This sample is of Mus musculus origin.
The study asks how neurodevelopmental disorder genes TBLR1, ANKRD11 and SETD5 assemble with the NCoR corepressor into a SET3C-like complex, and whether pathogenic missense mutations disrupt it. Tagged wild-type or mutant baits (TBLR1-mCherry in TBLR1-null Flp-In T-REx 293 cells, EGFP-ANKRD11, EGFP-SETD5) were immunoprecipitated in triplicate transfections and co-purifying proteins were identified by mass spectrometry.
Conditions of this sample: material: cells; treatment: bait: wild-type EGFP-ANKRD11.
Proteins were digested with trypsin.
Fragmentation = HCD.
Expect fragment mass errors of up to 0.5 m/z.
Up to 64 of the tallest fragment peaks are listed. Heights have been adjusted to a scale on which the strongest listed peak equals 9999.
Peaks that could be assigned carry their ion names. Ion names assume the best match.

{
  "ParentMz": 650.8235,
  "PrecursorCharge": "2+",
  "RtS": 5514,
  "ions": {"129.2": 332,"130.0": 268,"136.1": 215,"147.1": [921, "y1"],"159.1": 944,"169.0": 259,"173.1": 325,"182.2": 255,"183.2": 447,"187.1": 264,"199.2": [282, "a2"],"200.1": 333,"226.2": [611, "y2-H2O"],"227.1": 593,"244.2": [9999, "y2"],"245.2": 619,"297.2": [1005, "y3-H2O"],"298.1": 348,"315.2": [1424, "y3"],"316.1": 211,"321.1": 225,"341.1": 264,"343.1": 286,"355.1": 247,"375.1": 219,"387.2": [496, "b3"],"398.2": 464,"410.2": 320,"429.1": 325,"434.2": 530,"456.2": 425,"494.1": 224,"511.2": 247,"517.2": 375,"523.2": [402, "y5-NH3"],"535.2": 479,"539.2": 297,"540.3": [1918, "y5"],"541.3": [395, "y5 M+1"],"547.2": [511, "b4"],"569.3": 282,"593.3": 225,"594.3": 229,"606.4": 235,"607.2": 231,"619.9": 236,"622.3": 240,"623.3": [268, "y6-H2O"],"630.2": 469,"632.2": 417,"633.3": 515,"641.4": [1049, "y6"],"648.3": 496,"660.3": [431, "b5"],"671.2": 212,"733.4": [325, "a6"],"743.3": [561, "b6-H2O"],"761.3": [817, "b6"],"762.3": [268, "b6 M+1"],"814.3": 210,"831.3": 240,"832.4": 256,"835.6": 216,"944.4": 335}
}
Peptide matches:
* ILC[Carbamidomethyl]C[Carbamidomethyl]ITPQAPQ [high]
Mods: carbamidomethylation on C3 and carbamidomethylation on C4
Error: +0.7 ppm
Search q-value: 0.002
Order not shown by the fragments: I1-C3, P7-Q8